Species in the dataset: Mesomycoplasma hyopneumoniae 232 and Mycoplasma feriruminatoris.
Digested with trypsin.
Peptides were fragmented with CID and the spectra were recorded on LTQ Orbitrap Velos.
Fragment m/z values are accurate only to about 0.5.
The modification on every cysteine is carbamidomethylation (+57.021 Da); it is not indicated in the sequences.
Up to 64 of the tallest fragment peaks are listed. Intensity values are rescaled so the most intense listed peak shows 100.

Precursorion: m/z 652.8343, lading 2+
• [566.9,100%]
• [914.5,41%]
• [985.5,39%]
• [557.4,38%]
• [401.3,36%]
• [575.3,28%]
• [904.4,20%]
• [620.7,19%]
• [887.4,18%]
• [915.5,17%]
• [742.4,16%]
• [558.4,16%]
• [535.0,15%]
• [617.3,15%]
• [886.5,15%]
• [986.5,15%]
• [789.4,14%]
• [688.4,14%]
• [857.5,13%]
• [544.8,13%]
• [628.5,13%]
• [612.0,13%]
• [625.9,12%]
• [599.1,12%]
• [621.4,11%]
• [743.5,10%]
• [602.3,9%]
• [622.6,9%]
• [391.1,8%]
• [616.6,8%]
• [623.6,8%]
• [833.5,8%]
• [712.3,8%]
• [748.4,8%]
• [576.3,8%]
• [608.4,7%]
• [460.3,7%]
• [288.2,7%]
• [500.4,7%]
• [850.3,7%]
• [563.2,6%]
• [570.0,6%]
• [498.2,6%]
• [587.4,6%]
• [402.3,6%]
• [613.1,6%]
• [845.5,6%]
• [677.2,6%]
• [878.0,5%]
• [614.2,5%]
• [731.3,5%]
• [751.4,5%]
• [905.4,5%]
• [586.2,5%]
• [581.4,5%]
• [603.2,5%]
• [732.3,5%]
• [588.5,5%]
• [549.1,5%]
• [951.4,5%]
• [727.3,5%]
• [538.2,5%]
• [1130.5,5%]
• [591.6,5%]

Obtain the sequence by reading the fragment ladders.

From precursor m/z 652.8343 and charge 2+, the neutral mass comes to 1303.654 Da.

y series from the C-terminal end, starting value H2O + H+ (19.018):
y2 288.2: +269.2 = a gap that could be L/I + R
y3 401.3: +113.1 = L/I
y4 500.4: +99.1 = V
y5 557.4: +57.0 = G
y6 628.5: +71.1 = A
y7 742.4: +113.9 = N
y8 857.5: +115.1 = D
y9 914.5: +57.0 = G
y10 985.5: +71.0 = A
Difference between MH+ and the last y ion: 319.2 = a gap that could be R + Y

Reading the b ions from the N-terminus, with a proton (1.007) as the start:
b? 391.1: +390.1 = a gap, not read here
b? 563.2: +172.1 = a gap that could be A + T, or D + G
b? 677.2: +114.0 = N
b? 748.4: +71.2 = A
b? 904.4: +156.0 = a gap that could be R, or G + V
b? 1130.5: +226.1 = a gap that could be E + P, or L/I + L/I
From the end of the b ladder to the whole peptide (MH+, less water): 156.2 = R

Joining the ladders at b 1130.5 and y 288.2: 113.0 = L/I

Partial sequence: [319.2]AGDNAGVLLR. Each L may be isoleucine.

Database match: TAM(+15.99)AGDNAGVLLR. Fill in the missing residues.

TAM(+15.99) accounts for the 319.2 gap (calc. 319.120).
Calculated mass 1303.655 Da; observed 1303.654 Da.

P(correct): 0.99
Ion assignments: y11^2+ at 566.9; y9 at 914.5; y10 at 985.5; y5 at 557.4; y3 at 401.3; b10 at 904.4; b10-NH3 at 887.4; y9 M+1 at 915.5; y7 at 742.4; y5 M+1 at 558.4; y10 M+1 at 986.5; y8 at 857.5; y6 at 628.5; y7 M+1 at 743.5; y12^2+ at 602.3; b4 at 391.1; b8 at 748.4; y2 at 288.2; y4 at 500.4; b6 at 563.2; y3 M+1 at 402.3; b7 at 677.2; b8-NH3 at 731.3; b10 M+1 at 905.4; b12 at 1130.5